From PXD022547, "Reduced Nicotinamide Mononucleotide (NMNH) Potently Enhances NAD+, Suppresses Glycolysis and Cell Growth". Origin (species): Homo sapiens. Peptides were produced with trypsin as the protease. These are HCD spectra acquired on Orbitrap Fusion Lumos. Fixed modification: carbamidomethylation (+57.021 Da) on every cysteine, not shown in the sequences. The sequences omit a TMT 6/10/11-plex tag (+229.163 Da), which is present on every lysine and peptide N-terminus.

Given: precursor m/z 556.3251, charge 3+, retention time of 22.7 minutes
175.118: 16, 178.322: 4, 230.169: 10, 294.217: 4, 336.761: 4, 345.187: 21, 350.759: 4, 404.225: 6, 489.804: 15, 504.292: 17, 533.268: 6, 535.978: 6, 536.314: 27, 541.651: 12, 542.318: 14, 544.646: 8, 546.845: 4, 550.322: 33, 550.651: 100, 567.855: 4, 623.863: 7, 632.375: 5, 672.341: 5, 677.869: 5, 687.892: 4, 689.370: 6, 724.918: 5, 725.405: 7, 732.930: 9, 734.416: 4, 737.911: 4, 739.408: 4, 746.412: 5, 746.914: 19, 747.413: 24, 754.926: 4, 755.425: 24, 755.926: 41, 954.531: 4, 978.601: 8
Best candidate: KIYDREQTR (confidence 99%)
Modifications: only the fixed ones; Molecular formula: C67[13C]8H125N19[15N]2O21; Theoretical neutral mass: 1665.9568 Da; Precursor mass error: -2.0 ppm; Share of listed intensity explained: 50%; Cleavages seen: 6 of 8; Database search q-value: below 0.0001; Observed mass: 1665.953 Da
Assigned peaks:
175.118  y1+
404.225  y3+
533.268  y4+
689.370  y5+
345.187  y5++
294.217  b1++
350.759  b2++
978.601  b4+
489.804  b4++
567.855  b5++
632.375  b6++
672.341  y5-NH3+
623.863  b6-NH3++
687.892  b7-NH3++
550.322  p-H2O+++
550.651  p-NH3+++
230.169  intact tag